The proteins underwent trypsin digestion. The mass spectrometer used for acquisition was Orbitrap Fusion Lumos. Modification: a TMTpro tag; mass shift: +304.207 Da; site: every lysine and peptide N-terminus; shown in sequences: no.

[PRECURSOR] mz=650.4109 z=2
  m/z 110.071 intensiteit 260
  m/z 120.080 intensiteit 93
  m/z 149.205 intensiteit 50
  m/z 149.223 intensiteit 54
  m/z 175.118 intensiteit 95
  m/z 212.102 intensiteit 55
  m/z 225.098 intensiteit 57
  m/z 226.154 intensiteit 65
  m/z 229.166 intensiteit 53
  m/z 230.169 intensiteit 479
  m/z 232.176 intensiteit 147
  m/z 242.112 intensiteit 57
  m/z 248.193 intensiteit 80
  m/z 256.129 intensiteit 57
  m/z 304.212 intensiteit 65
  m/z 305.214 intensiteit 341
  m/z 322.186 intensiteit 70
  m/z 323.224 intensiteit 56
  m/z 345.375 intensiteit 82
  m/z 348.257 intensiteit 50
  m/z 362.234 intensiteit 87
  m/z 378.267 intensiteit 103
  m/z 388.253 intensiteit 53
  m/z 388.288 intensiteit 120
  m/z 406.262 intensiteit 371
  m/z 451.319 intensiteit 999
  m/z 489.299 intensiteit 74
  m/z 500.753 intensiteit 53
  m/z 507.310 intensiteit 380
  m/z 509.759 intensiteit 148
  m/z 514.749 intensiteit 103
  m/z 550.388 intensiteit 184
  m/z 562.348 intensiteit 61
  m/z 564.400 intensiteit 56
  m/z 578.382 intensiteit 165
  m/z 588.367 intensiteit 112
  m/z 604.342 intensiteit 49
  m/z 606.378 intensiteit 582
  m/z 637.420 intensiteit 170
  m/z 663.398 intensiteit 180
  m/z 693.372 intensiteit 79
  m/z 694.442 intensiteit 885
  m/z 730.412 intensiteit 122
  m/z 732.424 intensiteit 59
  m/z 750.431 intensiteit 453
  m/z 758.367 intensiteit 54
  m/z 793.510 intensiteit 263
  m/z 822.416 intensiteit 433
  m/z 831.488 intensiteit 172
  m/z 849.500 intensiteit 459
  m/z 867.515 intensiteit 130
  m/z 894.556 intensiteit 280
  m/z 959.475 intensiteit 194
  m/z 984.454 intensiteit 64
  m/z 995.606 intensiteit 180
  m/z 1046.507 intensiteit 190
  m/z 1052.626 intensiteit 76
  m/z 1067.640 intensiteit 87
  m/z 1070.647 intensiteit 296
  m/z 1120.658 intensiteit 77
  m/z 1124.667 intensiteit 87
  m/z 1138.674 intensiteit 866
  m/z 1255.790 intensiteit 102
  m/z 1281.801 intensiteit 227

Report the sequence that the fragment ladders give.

Precursor neutral mass is 1298.807 Da (m/z 650.4109, charge state 2+).

Reading the y ions from the C-terminus, with water plus a proton (19.018) as the start:
y1 451.319: +432.301 = K(+304.21)
y2 550.388: +99.069 = V
y3 637.420: +87.032 = S
y4 694.442: +57.022 = G
y5 793.510: +99.068 = V
y6 894.556: +101.046 = T
Mass difference, last y ion to MH+: 405.26 = T with the terminal +304.21

b ladder, read from the N-terminal end, beginning with a proton (1.007):
b1 406.262: +405.255 = T with the terminal +304.21
b2 507.310: +101.048 = T
b3 606.378: +99.068 = V
b4 663.398: +57.020 = G
b5 750.431: +87.033 = S
b6 849.500: +99.069 = V
Gap from the last b ion to MH+ - H2O: 432.30 = K(+304.21)

Answer: the peptide is TTVGSVK, with calculated mass 1298.805 Da.

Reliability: secure, 99%
Marked peaks:
* 451.32 = y1
* 550.39 = y2
* 637.42 = y3
* 694.44 = y4
* 793.51 = y5
* 894.56 = y6
* 406.26 = b1
* 507.31 = b2
* 606.38 = b3
* 663.40 = b4
* 750.43 = b5
* 849.50 = b6
* 388.25 = y5-H2O++
* 489.30 = b2-H2O
* 588.37 = b3-H2O
* 732.42 = b5-H2O
* 831.49 = b6-H2O
* 378.27 = a1
* 578.38 = a3
* 305.21 = cleaved tag